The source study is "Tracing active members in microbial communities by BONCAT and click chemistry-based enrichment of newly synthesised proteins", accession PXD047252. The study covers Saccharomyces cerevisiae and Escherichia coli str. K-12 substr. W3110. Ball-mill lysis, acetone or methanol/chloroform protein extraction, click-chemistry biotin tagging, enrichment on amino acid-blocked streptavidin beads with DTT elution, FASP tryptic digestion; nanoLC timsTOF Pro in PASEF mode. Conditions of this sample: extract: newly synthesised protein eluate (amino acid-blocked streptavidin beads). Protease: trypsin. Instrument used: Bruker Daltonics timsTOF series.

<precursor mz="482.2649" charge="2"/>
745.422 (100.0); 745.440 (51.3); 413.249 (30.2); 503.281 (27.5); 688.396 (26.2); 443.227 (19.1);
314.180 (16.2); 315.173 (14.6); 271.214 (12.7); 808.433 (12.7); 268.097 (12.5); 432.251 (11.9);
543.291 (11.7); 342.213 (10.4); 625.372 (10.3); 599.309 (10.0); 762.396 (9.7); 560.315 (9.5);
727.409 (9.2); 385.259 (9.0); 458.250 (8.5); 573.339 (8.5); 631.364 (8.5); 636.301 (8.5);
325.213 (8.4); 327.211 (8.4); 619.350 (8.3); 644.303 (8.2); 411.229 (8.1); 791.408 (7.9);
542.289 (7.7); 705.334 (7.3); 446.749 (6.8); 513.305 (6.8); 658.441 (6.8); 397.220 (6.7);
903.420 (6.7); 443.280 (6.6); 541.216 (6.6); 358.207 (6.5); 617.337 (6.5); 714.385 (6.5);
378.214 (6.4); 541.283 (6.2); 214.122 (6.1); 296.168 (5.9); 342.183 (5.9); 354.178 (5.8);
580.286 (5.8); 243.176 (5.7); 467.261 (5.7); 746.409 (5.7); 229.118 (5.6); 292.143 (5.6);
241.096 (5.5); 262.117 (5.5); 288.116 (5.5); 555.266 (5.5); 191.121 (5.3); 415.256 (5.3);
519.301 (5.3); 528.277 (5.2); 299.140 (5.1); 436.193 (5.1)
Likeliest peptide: AFGGKAVEGK
Probability correct: 99%
Formula: C43H70N12O13 | Calculated monoisotopic mass: 962.5185 Da | Bond coverage: 6 of 9 | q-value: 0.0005 | Protein match: Lactaldehyde dehydrogenase (aldA, P25553) | Species: Escherichia coli | Neutral mass: 962.515 Da
Annotation:
191.121: a2
262.117: FGG internal
314.180: GGKA internal
432.251: y4
446.749: y9++
503.281: y5
631.364: b7
688.396: y7
727.409: y8-H2O
745.422: y8